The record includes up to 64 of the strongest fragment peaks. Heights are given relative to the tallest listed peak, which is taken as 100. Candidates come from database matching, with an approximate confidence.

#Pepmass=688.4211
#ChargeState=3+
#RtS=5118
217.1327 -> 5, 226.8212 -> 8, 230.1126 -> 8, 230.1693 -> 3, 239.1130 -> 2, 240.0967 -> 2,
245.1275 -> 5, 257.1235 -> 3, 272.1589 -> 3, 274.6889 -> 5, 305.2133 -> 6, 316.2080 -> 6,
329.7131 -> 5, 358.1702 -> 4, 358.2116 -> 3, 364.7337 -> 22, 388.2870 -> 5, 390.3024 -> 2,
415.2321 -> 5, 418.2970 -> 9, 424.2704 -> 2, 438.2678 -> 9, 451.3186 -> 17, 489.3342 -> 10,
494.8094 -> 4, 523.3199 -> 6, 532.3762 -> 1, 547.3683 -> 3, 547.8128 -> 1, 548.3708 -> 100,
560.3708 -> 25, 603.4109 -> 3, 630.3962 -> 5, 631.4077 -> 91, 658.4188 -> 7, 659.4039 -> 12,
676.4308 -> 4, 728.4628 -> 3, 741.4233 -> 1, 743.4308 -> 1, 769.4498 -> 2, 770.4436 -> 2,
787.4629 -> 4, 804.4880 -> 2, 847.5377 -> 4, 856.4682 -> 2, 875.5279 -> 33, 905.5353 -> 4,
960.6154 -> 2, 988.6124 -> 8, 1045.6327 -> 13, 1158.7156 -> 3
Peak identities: internal-PF-CO (217.1327); internal-TQ (230.1126); internal-PF (245.1275); internal-QQ (257.1235); internal-GLT (272.1589); y2++ (274.6889); tag ion (305.2133); internal-TQQ (358.1702); internal-PFL (358.2116); a1 (390.3024); internal-PFLG (415.2321); b1 (418.2970); y1 (451.3186); b2 (489.3342); a3 (532.3762); y2 (548.3708); b3 (560.3708); a4 (603.4109); b4 (631.4077); y3-H2O (658.4188); y3-NH3 (659.4039); y3 (676.4308); b5 (728.4628); y4-NH3 (787.4629); y4 (804.4880); a6 (847.5377); b6 (875.5279); y5 (905.5353); a7 (960.6154); b7 (988.6124); b8 (1045.6327); b9 (1158.7156)
Candidate sequences: {"(tmtpro)-LAAAPFLGLTQQPK(tmtpro)": "99%"}
Elemental formula: C84[13C]14H161N19[15N]4O24 | Calculated mass: 2062.2436 Da | Backbone bonds with an ion: 13 of 13 | From protein: Transcriptional regulator (lysR, Q6MP58) | Location: 199-212 | Taxon: Bdellovibrio bacteriovorus | Neutral mass: 2062.241 Da

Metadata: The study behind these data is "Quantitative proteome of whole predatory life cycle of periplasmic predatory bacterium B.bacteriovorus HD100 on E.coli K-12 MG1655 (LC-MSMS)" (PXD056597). organism=Bdellovibrio bacteriovorus HD100. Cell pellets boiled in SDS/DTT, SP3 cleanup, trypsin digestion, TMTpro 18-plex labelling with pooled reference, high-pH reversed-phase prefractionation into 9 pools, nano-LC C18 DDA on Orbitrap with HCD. Sample details: strain: HD100 and K-12 MG1655; material: cell pellet; genotype: wild type; medium: Ca/HEPES buffer. The proteins underwent trypsin digestion. The experiment used Orbitrap Fusion Lumos as its mass spectrometer.